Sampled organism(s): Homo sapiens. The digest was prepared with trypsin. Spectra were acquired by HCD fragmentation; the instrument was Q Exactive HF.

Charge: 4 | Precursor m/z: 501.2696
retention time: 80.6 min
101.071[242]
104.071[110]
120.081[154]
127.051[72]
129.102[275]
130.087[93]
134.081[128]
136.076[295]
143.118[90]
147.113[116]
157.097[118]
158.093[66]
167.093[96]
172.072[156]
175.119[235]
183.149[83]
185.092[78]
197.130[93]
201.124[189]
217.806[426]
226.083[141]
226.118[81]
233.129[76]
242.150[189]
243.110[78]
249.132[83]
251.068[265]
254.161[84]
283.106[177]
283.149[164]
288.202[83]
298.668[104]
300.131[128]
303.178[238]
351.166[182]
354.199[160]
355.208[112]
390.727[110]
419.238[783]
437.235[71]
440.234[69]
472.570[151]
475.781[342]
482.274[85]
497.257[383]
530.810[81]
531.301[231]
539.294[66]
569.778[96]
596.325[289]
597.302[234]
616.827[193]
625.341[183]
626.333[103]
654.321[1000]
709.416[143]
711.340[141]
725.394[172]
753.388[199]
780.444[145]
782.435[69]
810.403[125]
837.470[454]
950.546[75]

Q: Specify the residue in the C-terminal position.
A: R (arginine).

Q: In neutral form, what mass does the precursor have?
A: Using (m/z − 1.00728) × 4, the mass is 2001.049 Da.

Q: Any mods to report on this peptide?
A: Yes, it is modified: carbamidomethylation on H16.

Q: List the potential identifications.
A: RPLDDGVGNQLGALVH(cam)QR, 0.90

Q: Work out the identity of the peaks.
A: 175.119 [y1]; 303.178 [y2]; 497.257 [y3]; 249.132 [y3++]; 596.325 [y4]; 298.668 [y4++]; 709.416 [y5]; 355.208 [y5++]; 780.444 [y6]; 390.727 [y6++]; 837.470 [y7]; 419.238 [y7++]; 950.546 [y8]; 475.781 [y8++]; 625.341 [y11++]; 254.161 [b2]; 482.274 [b4]; 597.302 [b5]; 654.321 [b6]; 753.388 [b7]; 810.403 [b8]; 158.093 [y1-NH3]; 531.301 [y9-NH3++]; 616.827 [y11-NH3++]; 233.129 [b4-NH3++]; 725.394 [a7]; 129.102 [int. GV-CO]; 157.097 [int. GV]; 172.072 [int. GN]; 242.150 [int. QL]; 243.110 [int. NQ]; 300.131 [int. GNQ]; 101.071 [Q immonium]

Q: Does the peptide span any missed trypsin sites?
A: None.

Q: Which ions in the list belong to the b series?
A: b2, b4, b5, b6, b7 and b8.

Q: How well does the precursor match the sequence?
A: The calculated m/z equals 501.2699; accordingly, the error equals -0.6 ppm.